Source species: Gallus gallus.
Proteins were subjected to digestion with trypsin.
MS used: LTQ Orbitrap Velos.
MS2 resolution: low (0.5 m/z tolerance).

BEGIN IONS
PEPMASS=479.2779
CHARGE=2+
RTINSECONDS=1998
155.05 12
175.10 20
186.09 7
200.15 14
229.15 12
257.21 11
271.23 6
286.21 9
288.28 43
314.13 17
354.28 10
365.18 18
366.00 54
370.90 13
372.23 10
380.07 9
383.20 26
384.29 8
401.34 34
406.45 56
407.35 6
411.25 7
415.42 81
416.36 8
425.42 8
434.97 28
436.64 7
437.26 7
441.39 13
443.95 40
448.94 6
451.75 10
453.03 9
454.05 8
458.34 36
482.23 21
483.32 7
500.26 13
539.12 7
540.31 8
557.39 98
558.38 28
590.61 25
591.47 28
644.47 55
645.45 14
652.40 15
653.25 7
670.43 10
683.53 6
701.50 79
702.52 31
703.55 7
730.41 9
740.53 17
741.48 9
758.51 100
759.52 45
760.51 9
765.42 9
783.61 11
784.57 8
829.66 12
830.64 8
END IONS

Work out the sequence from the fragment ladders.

With m/z 479.2779 and charge 2+, the precursor has a neutral mass of 956.541 Da.

y-ion ladder, read starting at the C-terminus, from H2O plus a proton (19.018):
y1 175.10: +156.08 = R
y2 288.28: +113.18 = L/I
y3 401.34: +113.06 = L/I
y4 458.34: +57.00 = G
y5 557.39: +99.05 = V
y6 644.47: +87.08 = S
y7 701.50: +57.03 = G
y8 758.51: +57.01 = G
y9 829.66: +71.15 = A
From the last y ion to the intact peptide (MH+): 127.89 = a mass that would fit K/Q, or A + G

b ions read from the N-terminal end; the starting point is a proton (1.007):
b ion 200.15: +199.14 = a mass that would fit A + K/Q
b ion 257.21: +57.06 = G
b ion 314.13: +56.92 = G
b ion 500.26: +186.13 = a mass that would fit W, or A + D, or E + G, or S + V
b ion 670.43: +170.17 = a mass that would fit A + V, or G + L/I
b ion 783.61: +113.18 = L/I
Mass difference, last b ion to MH+ minus H2O: 155.93 = R

Combined: <gap 127.89>AGGSVGLLR. These steps give only the mass of each gap. L = Leu or Ile.

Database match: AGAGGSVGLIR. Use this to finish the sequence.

127.89: AG, 128.059 by calculation
Calculated mass 956.540 Da; observed 956.541 Da.

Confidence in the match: 0.99
Identified fragments:
mz,ion
175.10,y1
288.28,y2
401.34,y3
458.34,y4
557.39,y5
644.47,y6
701.50,y7
758.51,y8
380.07,y8^2
829.66,y9
415.42,y9^2
443.95,y10^2
200.15,b3
257.21,b4
314.13,b5
500.26,b7
670.43,b9
783.61,b10
271.23,y2-NH3
683.53,y7-H2O
740.53,y8-H2O
383.20,b6-H2O
482.23,b7-H2O
652.40,b9-H2O
765.42,b10-H2O
229.15,a4
286.21,a5
558.38,y5 iso1
645.45,y6 iso1
653.25,b9-H2O iso1
702.52,y7 iso1
759.52,y8 iso1